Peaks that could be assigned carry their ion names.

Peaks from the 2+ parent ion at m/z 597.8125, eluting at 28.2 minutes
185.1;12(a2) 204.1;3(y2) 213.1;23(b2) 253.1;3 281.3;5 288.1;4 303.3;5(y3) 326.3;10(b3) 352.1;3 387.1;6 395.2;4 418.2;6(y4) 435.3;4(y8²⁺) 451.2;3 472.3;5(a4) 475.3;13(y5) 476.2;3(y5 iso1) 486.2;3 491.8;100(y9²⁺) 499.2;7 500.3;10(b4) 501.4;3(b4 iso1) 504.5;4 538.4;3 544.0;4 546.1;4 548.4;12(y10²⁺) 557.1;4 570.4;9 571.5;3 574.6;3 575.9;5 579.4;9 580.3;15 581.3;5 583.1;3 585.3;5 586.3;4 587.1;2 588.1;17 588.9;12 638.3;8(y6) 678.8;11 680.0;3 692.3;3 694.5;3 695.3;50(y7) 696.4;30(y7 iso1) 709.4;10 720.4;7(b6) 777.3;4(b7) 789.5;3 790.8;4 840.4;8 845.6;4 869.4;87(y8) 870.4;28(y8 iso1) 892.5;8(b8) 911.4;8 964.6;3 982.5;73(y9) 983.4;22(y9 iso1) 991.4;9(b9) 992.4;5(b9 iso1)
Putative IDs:
1. VLIC(+71.04)GYGDVGK [90%]
Modified residues: propionamide on C4
Bonds covered: 9 of 10
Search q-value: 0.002
Species: Mycobacterium tuberculosis
Order taken from the database: G10-K11

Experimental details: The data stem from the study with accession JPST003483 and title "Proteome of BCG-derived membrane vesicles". Source species: Mycobacterium tuberculosis variant bovis BCG. Sample conditions: strain: BCG; material: membrane vesicles; extract: SDS-PAGE in-gel tryptic digest. The peptides result from digestion with trypsin. Acquisition was done on LTQ Orbitrap Velos Pro. MS2 resolution: low (0.5 m/z tolerance).